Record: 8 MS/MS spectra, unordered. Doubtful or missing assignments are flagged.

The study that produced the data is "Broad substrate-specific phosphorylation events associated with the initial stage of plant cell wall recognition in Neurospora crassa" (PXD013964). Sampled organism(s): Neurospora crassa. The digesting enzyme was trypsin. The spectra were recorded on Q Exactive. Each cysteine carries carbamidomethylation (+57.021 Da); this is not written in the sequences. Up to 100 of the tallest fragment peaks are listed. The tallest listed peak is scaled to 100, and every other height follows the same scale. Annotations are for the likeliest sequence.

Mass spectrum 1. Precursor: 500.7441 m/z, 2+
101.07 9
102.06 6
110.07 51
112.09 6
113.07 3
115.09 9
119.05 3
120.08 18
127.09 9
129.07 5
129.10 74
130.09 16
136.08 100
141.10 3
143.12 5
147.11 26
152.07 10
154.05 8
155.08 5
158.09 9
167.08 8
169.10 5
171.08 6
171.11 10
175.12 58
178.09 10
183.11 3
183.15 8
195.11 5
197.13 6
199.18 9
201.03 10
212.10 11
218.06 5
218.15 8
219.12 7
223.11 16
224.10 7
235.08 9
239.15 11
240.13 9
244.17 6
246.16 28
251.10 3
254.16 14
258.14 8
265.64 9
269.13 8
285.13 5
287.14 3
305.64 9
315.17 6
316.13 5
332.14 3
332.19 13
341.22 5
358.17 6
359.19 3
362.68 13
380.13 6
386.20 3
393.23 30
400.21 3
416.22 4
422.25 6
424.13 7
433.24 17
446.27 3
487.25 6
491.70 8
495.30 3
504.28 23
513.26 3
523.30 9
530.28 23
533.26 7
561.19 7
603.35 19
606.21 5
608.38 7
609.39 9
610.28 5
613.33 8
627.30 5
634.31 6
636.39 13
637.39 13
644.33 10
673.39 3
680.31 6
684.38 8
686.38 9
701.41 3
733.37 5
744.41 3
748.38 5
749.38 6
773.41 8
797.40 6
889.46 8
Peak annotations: 147.11 = y1, 218.15 = y2, 332.19 = y3, 433.24 = y4, 504.28 = y5, 603.35 = y6, 251.10 = b2, 129.10 = y1-H2O, 130.09 = y1-NH3, 315.17 = y3-NH3, 416.22 = y4-NH3, 487.25 = y5-NH3, 686.38 = y7-CH4SO, 380.13 = b3-H2O, 223.11 = a2, 269.13 = internal ATN-H2O, 287.14 = internal ATN, 358.17 = internal ATNA, 386.20 = internal VATN, 136.08 = immonium Y
Peptide matches:
  YSM(ox)VATNAK - firm, 99%
Modifications: oxidation on M3
Precursor error: +4.1 ppm
Backbone bonds with an ion: 7 of 8
Stretches of unproven order: Y1-S2

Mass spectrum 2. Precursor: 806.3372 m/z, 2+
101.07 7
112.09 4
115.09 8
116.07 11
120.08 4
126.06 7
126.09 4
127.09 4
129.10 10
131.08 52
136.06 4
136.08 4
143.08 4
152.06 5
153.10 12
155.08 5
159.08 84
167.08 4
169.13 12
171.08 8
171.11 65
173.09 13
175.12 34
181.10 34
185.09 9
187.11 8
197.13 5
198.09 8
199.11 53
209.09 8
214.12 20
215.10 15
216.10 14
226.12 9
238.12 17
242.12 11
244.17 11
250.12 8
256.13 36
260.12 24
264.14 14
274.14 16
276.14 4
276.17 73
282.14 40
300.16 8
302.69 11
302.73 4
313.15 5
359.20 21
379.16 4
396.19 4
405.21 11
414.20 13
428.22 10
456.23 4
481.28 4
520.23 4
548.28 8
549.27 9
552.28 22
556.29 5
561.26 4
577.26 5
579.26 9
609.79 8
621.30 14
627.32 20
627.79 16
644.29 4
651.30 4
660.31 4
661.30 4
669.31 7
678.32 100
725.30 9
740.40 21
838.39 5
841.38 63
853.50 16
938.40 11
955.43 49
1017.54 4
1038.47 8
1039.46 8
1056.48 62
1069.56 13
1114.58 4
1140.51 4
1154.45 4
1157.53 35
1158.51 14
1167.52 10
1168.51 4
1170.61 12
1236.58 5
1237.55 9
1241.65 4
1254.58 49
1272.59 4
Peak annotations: 175.12 = y1, 276.17 = y2, 405.21 = y3, 552.28 = y4, 1154.45 = y9, 159.08 = b2, 260.12 = b3, 621.30 = y5-H3PO4, 678.32 = y6-H3PO4, 841.38 = y7-H3PO4, 955.43 = y8-H3PO4, 1056.48 = y9-H3PO4, 1157.53 = y10-H3PO4, 1254.58 = y11-H3PO4, 627.79 = y11-H3PO4^2+, 242.12 = b3-H2O, 131.08 = a2, 155.08 = internal AT-H2O, 171.11 = internal TP-CO, 173.09 = internal AT, 181.10 = internal TP-H2O, 198.09 = internal TN-H2O, 199.11 = internal TP, 216.10 = internal TN, 282.14 = internal TPT-H2O, 300.16 = internal TPT, 379.16 = internal TNY, 414.20 = internal PTTN, 577.26 = internal PTTNY, 112.09 = immonium R-NH3, 120.08 = immonium F, 136.08 = immonium Y
Peptide matches:
  SATPTTNYGS(ph)FETR - firm, 99%
Modifications: phosphorylation on S10
Precursor error: -1.0 ppm
Backbone bonds with an ion: 7 of 13
Stretches of unproven order: S1-A2, P4-T5, T6-S10

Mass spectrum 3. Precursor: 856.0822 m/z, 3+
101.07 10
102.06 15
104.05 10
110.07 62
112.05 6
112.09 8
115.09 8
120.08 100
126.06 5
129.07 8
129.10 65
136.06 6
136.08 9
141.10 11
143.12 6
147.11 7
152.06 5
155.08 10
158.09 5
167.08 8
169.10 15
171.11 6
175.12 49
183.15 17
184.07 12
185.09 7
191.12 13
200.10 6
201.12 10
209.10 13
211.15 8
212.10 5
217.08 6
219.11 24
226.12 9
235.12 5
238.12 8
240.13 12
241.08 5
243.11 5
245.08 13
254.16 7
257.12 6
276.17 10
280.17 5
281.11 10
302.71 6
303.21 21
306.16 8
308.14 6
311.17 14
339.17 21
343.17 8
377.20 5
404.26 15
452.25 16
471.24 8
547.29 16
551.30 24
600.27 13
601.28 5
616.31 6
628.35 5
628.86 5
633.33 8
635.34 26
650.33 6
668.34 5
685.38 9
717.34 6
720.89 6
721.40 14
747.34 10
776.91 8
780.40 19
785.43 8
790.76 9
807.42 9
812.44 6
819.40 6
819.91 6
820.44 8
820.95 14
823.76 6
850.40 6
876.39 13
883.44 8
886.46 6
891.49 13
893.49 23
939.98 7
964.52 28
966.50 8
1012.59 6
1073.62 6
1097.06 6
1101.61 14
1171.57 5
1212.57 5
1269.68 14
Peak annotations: 175.12 = y1, 276.17 = y2, 404.26 = y3, 633.33 = y5, 780.40 = y6, 893.49 = y7, 964.52 = y8, 551.30 = y9^2+, 1269.68 = y11, 635.34 = y11^2+, 219.11 = b2, 158.09 = y1-NH3, 616.31 = y5-NH3, 1097.06 = b20-H3PO4^2+, 191.12 = a2, 850.40 = parent-NH3^3+, 240.13 = internal AAP, 306.16 = internal PAH, 377.20 = internal PAHA, 110.07 = immonium H, 112.09 = immonium R-NH3, 120.08 = immonium F
Peptide matches:
  FAAPS(ph)RPLS(ph)PLPAHALFNDKTR - good, 90%
Modifications: phosphorylation on S5 and phosphorylation on S9
Precursor error: -1.8 ppm
Backbone bonds with an ion: 10 of 21
Stretches of unproven order: F1-A2, A3-L11, P12-A13, N18-D19

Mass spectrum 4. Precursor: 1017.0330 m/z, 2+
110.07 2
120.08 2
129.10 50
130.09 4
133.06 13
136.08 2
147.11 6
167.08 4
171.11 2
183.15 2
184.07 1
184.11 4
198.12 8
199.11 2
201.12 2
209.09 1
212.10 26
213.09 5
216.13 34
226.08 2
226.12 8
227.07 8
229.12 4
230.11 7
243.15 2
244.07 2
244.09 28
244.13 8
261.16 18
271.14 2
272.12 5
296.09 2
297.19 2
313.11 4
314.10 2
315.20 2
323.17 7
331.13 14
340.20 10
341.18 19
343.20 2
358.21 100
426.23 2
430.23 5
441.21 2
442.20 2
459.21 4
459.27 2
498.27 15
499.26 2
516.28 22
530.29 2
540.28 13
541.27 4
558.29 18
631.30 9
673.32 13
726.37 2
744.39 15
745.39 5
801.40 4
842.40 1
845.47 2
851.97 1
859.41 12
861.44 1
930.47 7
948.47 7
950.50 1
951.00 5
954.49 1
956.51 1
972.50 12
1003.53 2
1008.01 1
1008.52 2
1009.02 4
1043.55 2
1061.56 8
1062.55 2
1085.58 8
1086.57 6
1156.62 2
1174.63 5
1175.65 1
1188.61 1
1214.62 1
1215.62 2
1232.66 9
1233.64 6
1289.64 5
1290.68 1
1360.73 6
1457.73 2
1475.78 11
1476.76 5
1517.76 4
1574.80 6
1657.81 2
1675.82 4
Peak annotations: 147.11 = y1, 261.16 = y2, 358.21 = y3, 459.27 = y4, 516.28 = y5, 631.30 = y6, 744.39 = y7, 859.41 = y8, 972.50 = y9, 1085.58 = y10, 1232.66 = y11, 1360.73 = y12, 1475.78 = y13, 851.97 = y15^2+, 244.09 = b2, 331.13 = b3, 459.21 = b4, 558.29 = b5, 673.32 = b6, 801.40 = b7, 948.47 = b8, 1061.56 = b9, 1174.63 = b10, 1517.76 = b13, 1574.80 = b14, 1675.82 = b15, 129.10 = y1-H2O, 130.09 = y1-NH3, 243.15 = y2-H2O, 244.13 = y2-NH3, 340.20 = y3-H2O, 341.18 = y3-NH3, 498.27 = y5-H2O, 499.26 = y5-NH3, 726.37 = y7-H2O, 842.40 = y8-NH3, 954.49 = y9-H2O, 1214.62 = y11-H2O, 1215.62 = y11-NH3, 950.50 = y17-H2O^2+, 951.00 = y17-NH3^2+, 226.08 = b2-H2O, 227.07 = b2-NH3, 313.11 = b3-H2O, 314.10 = b3-NH3, 441.21 = b4-H2O, 442.20 = b4-NH3, 540.28 = b5-H2O, 541.27 = b5-NH3, 930.47 = b8-H2O, 1043.55 = b9-H2O, 1156.62 = b10-H2O, 1657.81 = b15-H2O, 530.29 = a5, 1008.01 = parent-H2O^2+, 1008.52 = parent-NH3^2+, 171.11 = internal TP-CO, 184.11 = internal PN-CO, 198.12 = internal SK-H2O, 199.11 = internal TP, 201.12 = internal ID-CO, 212.10 = internal PN, 216.13 = internal SK, 229.12 = internal ID, 297.19 = internal SKV-H2O, 315.20 = internal SKV, 343.20 = internal KVD, 430.23 = internal SKVD, 120.08 = immonium F
Peptide matches:
  DQSKVDKFLIDLDGTPNK - firm, 99%
Modifications: none
Precursor error: +1.8 ppm
Backbone bonds with an ion: 16 of 17
Stretches of unproven order: D1-Q2

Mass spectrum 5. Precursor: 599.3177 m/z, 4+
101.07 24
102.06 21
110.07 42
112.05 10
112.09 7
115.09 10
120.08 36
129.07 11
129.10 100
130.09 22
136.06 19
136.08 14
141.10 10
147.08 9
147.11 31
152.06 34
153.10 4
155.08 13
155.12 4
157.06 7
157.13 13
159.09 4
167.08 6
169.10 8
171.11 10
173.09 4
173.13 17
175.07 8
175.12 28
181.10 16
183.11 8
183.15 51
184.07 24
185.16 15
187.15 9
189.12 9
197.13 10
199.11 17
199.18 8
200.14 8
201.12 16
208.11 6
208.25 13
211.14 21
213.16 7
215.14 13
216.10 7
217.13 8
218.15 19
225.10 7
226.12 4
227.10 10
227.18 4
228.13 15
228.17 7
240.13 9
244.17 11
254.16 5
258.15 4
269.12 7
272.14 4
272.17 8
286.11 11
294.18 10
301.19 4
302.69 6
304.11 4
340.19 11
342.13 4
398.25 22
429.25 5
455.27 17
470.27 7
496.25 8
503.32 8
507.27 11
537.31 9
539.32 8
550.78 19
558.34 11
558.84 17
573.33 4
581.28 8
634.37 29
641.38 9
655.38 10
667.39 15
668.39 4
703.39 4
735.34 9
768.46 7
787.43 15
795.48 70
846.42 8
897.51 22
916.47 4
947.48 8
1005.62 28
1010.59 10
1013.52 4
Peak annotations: 147.11 = y1, 429.25 = y4, 795.48 = y7, 398.25 = y7^2+, 1005.62 = y9, 503.32 = y9^2+, 201.12 = b2, 496.25 = b5, 129.10 = y1-H2O, 130.09 = y1-NH3, 258.15 = y2-NH3, 558.84 = y10-NH3^2+, 183.11 = b2-H2O, 735.34 = b14-NH3^2+, 173.13 = a2, 539.32 = internal PTLVQ, 101.07 = immonium Q, 110.07 = immonium H, 112.09 = immonium R-NH3
Peptide matches:
  SLSHASST(ph)PTLVQPIPIRPGQK - tentative, 45%
  SLSHASS(ph)TPTLVQPIPIRPGQK - speculative, 20%
  SLSHAS(ph)STPTLVQPIPIRPGQK - speculative, 15%
  SLSHASSTPT(ph)LVQPIPIRPGQK - speculative, 10%
The peaks do not settle the modification site.

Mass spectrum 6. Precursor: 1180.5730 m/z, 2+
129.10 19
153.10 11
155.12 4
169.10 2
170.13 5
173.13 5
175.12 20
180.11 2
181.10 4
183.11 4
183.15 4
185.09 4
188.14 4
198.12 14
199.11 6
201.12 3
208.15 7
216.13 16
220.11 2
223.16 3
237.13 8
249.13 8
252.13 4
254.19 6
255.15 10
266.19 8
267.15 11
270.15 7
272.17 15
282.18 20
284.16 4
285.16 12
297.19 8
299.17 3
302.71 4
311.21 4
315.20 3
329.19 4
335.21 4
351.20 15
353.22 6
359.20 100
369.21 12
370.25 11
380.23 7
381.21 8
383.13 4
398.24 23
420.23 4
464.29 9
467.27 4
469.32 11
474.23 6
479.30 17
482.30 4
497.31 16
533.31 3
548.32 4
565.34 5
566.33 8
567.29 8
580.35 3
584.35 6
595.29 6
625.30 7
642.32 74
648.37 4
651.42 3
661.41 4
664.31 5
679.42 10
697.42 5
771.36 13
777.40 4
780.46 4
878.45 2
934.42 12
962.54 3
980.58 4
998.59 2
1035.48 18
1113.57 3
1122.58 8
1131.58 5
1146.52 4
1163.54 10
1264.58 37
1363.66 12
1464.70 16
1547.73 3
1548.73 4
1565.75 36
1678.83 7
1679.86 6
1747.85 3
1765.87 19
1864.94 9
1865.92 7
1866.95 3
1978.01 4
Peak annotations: 175.12 = y1, 272.17 = y2, 359.20 = y3, 474.23 = y4, 642.32 = y6, 771.36 = y7, 934.42 = y8, 1035.48 = y9, 1163.54 = y10, 1264.58 = y11, 1363.66 = y12, 1464.70 = y13, 1565.75 = y14, 1678.83 = y15, 1765.87 = y16, 1864.94 = y17, 1978.01 = y18, 216.13 = b2, 383.13 = b3, 595.29 = b5, 255.15 = y2-NH3, 625.30 = y6-NH3, 1146.52 = y10-NH3, 1547.73 = y14-H2O, 1548.73 = y14-NH3, 1747.85 = y16-H2O, 198.12 = b2-H2O, 199.11 = b2-NH3, 285.16 = b3-H3PO4, 398.24 = b4-H3PO4, 497.31 = b5-H3PO4, 584.35 = b6-H3PO4, 664.31 = b6-H2O, 697.42 = b7-H3PO4, 777.40 = b7-H2O, 998.59 = b10-H3PO4, 188.14 = a2, 567.29 = a5, 1131.58 = parent-H3PO4^2+, 169.10 = internal PA, 173.13 = internal SI-CO, 183.11 = internal SI-H2O, 185.09 = internal SP, 201.12 = internal SI
Peptide matches:
  KSS(ph)IVSITTVTQTYEPADSPR - good, 90%
  KS(ph)SIVSITTVTQTYEPADSPR - speculative, 10%
The peaks do not settle the modification site.
Modifications: phosphorylation on S3
Precursor error: +0.3 ppm
Backbone bonds with an ion: 18 of 20
Stretches of unproven order: K1-S2, P16-A17

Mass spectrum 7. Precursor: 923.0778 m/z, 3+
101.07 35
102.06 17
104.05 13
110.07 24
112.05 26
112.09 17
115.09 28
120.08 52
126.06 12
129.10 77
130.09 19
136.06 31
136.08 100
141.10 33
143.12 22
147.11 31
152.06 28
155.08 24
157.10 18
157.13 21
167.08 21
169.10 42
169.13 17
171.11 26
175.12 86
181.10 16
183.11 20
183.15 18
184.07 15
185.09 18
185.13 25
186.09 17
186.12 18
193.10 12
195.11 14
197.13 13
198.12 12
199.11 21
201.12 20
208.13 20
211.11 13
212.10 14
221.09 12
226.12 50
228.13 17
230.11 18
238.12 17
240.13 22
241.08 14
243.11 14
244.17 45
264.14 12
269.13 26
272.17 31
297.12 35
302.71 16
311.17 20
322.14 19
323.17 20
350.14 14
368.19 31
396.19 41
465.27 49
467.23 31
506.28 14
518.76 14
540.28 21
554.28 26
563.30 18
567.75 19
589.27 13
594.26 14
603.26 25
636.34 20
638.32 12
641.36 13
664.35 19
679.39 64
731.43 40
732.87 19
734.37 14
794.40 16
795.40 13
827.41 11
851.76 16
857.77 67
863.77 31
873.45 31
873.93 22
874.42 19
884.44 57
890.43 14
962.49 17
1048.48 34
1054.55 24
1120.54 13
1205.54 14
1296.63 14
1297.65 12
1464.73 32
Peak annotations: 175.12 = y1, 506.28 = y4, 563.30 = y5, 664.35 = y6, 827.41 = y7, 884.44 = y8, 1054.55 = y10, 1464.73 = y15, 732.87 = y15^2+, 567.75 = b10-H3PO4^2+, 1205.54 = b11-H3PO4, 603.26 = b11-H3PO4^2+, 186.09 = internal AGG, 226.12 = internal GAP, 228.13 = internal GIG, 240.13 = internal APA, 243.11 = internal GQG, 322.14 = internal GYT, 101.07 = immonium Q, 104.05 = immonium M, 110.07 = immonium H, 112.09 = immonium R-NH3, 136.08 = immonium Y
Peptide matches:
  RS(ph)RT(ph)PMTGQGAPAGGQGIGYTGPPHR - tentative, 50%
  RSRT(ph)PMT(ph)GQGAPAGGQGIGYTGPPHR - speculative, 25%
  RS(ph)RTPMT(ph)GQGAPAGGQGIGYTGPPHR - speculative, 15%
The peaks do not settle the modification site.

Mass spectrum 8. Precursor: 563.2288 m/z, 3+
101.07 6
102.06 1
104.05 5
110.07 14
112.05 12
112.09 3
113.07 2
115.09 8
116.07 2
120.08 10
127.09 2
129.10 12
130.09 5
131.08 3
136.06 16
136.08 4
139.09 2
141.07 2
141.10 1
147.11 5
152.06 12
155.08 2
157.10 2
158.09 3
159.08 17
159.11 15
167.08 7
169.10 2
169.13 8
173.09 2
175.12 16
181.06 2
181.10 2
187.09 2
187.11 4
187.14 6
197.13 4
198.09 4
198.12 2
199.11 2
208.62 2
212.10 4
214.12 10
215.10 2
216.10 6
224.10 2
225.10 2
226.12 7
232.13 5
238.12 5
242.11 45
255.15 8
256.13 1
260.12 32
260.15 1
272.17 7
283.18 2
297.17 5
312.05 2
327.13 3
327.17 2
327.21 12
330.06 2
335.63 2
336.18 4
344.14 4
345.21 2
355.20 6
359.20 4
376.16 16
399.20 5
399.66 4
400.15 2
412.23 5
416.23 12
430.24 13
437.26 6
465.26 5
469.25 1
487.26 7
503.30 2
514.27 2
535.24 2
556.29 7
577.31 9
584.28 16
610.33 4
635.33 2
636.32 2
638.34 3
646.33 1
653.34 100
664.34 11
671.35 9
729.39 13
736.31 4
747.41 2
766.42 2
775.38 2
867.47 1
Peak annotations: 175.12 = y1, 272.17 = y2, 359.20 = y3, 430.24 = y4, 577.31 = y5, 664.34 = y6, 400.15 = b3, 158.09 = y1-NH3, 255.15 = y2-NH3, 412.23 = y4-H2O, 646.33 = y6-H2O, 775.38 = y7-NH3, 335.63 = b6-H3PO4^2+, 399.66 = b7-H3PO4^2+, 101.07 = immonium Q, 104.05 = immonium M, 110.07 = immonium H, 112.09 = immonium R-NH3, 120.08 = immonium F
Peptide matches:
  MMHSNS(ph)QQSFASPR - fair, 75%
  MMHS(ph)NSQQSFASPR - speculative, 25%
The peaks do not settle the modification site.